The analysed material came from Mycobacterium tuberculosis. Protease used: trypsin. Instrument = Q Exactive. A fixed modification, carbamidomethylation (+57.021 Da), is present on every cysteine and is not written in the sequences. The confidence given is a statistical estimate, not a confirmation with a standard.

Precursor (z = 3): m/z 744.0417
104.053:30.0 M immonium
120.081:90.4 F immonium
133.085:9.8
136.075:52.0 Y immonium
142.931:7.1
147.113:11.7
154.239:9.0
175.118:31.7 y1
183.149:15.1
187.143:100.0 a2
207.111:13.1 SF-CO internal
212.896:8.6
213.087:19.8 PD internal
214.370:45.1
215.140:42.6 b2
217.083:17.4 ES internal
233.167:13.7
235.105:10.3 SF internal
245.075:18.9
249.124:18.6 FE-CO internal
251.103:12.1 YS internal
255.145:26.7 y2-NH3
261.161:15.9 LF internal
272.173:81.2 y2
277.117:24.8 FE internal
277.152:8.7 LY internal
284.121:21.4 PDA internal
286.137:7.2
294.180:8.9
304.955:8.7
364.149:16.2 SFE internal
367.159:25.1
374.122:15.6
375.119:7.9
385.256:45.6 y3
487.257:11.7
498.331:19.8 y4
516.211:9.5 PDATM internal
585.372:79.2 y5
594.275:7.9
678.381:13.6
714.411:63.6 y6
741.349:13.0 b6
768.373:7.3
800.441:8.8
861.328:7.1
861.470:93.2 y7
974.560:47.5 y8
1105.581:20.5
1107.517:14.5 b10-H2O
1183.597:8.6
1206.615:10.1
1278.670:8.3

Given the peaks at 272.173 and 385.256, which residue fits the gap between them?
Between the peaks lies a gap of 113.083, matching leucine or isoleucine (L/I), for which the residue mass is 113.084.

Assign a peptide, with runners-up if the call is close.
1) TLYSFEPDATMLFESLLPR	confident, 99%